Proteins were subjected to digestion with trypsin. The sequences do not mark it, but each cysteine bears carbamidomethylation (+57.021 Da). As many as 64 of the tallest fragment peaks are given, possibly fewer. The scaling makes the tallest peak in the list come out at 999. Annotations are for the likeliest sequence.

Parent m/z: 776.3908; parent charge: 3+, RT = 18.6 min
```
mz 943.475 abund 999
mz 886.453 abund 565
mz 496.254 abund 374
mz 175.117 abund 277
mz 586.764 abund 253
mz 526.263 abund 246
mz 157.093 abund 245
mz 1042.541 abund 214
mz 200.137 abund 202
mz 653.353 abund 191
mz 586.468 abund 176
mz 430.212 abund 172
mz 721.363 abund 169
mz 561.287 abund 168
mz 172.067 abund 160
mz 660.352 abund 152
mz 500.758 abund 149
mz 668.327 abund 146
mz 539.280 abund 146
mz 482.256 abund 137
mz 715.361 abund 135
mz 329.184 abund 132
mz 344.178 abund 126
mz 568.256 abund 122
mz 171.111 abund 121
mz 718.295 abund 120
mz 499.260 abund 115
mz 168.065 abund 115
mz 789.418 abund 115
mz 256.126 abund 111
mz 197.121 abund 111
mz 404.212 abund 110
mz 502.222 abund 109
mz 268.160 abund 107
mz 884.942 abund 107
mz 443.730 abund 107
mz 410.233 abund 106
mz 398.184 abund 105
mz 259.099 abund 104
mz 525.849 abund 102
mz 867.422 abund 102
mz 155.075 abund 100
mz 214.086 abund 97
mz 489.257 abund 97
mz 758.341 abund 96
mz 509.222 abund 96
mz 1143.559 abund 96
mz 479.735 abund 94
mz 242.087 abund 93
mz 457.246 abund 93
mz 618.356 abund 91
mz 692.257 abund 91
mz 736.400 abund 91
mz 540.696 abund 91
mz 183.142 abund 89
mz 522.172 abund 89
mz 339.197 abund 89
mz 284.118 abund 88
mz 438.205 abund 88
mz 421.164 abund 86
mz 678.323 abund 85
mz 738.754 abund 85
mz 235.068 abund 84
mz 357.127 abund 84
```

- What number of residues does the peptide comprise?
  It contains 25 residues.

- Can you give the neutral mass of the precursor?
  2326.151 Da, obtained as 3 × (m/z − 1.00728).

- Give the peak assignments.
  175.117	y1 +R
561.287	y5
660.352	y6 +V
789.418	y7 +E
886.453	y8 +P
443.730	y8 2+
943.475	y9 +G
1042.541	y10 +V
1143.559	y11 +T
172.067	b2 +NG
259.099	b3 +S
526.263	b6 +PVA
668.327	b8 +AA
438.205	b5-NH3
509.222	b6-NH3
721.363	b9-H2O
268.160	int(PVA)
284.118	int(GPE)
339.197	int(PVAA)
410.233	int(PVAAA)

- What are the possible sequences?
  NGSPVAAAAATTATTVGPEVVAESR
ID confidence: 0.99

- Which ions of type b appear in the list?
  b2, b3, b6 and b8.

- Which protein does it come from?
  Ig-like domain-containing protein (A0A8V0XEJ0), residues 218 to 242.

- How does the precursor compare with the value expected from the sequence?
  Since the calculated m/z is 776.3994, the error works out to -11.1 ppm.

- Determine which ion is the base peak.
  m/z 943.475 represents y9, namely the last 9 residues (GPEVVAESR), charge 1+.